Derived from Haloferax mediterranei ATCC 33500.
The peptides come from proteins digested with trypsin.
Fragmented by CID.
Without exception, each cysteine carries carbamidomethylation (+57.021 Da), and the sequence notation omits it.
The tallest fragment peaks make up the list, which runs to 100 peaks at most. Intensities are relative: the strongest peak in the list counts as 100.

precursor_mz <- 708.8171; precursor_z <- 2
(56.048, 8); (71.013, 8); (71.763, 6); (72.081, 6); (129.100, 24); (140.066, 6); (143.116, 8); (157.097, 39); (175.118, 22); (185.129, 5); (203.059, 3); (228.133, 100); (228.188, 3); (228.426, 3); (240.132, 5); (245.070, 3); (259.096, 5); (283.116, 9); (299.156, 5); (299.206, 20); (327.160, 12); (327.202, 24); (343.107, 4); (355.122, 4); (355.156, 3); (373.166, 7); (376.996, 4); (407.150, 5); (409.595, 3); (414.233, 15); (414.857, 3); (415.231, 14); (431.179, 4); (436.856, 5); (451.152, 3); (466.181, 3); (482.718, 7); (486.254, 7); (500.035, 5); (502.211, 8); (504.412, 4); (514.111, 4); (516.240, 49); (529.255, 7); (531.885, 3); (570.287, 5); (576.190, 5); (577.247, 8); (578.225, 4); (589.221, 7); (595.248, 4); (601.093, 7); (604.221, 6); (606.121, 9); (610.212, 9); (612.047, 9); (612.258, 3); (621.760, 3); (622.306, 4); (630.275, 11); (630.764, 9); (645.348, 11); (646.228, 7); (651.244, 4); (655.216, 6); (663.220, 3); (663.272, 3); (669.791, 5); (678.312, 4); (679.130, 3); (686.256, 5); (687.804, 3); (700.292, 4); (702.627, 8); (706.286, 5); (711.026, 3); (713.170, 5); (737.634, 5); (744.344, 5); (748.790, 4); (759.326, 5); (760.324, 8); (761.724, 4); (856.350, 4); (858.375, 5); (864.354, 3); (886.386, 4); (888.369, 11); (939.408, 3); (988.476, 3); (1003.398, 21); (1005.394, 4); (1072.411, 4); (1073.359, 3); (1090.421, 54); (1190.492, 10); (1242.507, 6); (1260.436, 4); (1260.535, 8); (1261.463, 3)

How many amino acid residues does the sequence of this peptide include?
Its length is 12 residues.

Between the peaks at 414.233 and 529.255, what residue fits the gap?
The spacing of 115.022 matches aspartate (D), whose residue mass is 115.027.

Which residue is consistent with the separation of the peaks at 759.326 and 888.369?
Peak-to-peak difference 129.043; matches glutamate (E), residue mass 129.043.

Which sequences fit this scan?
(carb)-LAVSDEENPEDR (high)

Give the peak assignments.
b_2	228.13
y_9	1090.42
y_4	516.24
b_1	157.10
a_1	129.10
b_3	327.20
y_1	175.12
y_8	1003.40
a_3	299.21
b_4	414.23
y_5	630.28
y_7	888.37
y_11²⁺	630.76
y_11	1260.54
b_5	529.26
V immonium	72.08
b_11	1242.51
y_6	759.33
y_10²⁺	595.25
y_9-H2O	1072.41
prec-NH3²⁺	700.29
internal-VSDE	431.18
y_11-H2O²⁺	621.76

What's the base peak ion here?
At m/z 228.133 the ion is b_2, which denotes the first 2 residues (LA), charge 1+.